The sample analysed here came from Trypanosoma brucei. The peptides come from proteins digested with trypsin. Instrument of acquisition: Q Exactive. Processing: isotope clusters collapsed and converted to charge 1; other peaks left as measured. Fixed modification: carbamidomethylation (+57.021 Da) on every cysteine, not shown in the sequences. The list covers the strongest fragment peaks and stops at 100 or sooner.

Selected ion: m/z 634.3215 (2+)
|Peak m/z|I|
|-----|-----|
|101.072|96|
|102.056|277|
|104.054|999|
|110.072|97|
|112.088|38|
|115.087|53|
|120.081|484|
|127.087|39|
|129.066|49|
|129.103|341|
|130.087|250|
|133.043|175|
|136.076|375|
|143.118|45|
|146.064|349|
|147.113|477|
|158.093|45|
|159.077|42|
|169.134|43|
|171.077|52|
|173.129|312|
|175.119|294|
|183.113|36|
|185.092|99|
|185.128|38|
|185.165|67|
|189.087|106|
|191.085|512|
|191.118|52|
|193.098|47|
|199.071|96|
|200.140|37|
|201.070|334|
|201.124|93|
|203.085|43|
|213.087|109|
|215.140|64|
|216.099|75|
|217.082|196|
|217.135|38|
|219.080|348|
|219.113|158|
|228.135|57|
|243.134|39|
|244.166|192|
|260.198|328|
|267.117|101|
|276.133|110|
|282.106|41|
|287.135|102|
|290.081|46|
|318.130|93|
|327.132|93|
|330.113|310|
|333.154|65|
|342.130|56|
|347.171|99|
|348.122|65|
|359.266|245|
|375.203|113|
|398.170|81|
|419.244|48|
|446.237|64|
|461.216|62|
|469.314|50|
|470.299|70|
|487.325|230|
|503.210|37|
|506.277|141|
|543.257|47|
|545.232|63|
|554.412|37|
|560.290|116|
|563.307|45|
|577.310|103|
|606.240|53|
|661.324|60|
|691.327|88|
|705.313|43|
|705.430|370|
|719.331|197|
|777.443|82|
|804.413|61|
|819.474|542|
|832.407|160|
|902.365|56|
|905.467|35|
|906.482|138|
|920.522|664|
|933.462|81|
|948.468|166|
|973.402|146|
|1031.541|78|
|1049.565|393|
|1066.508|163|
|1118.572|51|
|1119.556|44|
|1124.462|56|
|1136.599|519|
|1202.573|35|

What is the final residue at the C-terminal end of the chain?
Lysine, i.e. K.

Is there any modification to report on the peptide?
No, there is none to report.

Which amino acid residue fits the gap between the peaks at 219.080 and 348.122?
A gap of 129.042 fits glutamate (E), residue mass 129.043.

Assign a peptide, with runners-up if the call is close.
MSETNAFQVLK
Reliability: 99%
Other possibilities: none

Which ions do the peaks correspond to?
- 104.05: imm(M)
- 920.52: y8
- 819.47: y7
- 1136.60: y10
- 191.09: a2
- 120.08: imm(F)
- 147.11: y1
- 1049.57: y9
- 705.43: y6
- 219.08: b2
- 129.10: y1-H2O
- 201.07: b2-H2O
- 260.20: y2
- 330.11: b3-H2O
- 102.06: imm(E)
- 130.09: y1-NH3
- 359.27: y3
- 487.33: y4
- 217.08: internal SE
- 219.11: internal AF
- 560.29: y10-NH3 2+
- 375.20: internal FQV
- 276.13: internal FQ
- 189.09: internal SE-CO
- 287.14: internal TNA
- 347.17: internal AFQ
- 101.07: imm(Q)
- 199.07: internal SE-H2O
- 318.13: internal SET
- 216.10: internal TN
- 470.30: y4-NH3
- 348.12: b3
- 333.15: internal NAF
- 461.22: internal NAFQ
- 228.14: internal QV
- 191.12: internal AF-CO
- 469.31: y4-H2O
- 200.14: internal QV-CO

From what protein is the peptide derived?
DoxX (Tb04.1H19.1060, Q584D4), residues 112 to 122.